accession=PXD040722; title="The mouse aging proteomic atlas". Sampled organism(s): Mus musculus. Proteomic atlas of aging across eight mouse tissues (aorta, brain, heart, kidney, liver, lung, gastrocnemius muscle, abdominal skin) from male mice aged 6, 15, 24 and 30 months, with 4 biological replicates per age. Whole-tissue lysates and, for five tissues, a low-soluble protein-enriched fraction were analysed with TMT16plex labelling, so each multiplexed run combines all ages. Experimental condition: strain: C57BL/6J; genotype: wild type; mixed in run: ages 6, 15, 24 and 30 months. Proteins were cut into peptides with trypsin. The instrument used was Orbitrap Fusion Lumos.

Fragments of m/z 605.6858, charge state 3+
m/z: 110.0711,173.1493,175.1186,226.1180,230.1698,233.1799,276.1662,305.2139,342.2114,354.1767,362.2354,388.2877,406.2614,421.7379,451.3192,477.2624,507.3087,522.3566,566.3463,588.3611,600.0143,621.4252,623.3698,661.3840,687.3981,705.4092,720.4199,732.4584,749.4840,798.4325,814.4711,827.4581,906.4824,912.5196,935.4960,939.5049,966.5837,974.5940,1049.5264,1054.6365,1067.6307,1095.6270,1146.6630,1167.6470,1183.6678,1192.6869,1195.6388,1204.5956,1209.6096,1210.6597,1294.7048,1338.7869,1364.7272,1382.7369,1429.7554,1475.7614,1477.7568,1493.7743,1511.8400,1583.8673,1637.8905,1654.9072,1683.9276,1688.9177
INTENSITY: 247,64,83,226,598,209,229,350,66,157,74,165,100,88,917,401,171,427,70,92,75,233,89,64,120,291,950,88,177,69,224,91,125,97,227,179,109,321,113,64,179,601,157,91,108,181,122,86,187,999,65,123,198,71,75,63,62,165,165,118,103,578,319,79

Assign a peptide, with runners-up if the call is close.
[+304.2071]-GDK[+304.2071]GEPGDK[+304.2071]
Probability: 0.99

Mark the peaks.
305.2139,intact tag
362.2354,b1
451.3192,y1
477.2624,b2
566.3463,y2
600.0143,precursor-NH3+++
623.3698,y3
661.3840,y7-NH3++
720.4199,y4
906.4824,y6
966.5837,b4
1067.6307,a5
1095.6270,b5
1192.6869,b6
1338.7869,y7
1364.7272,b8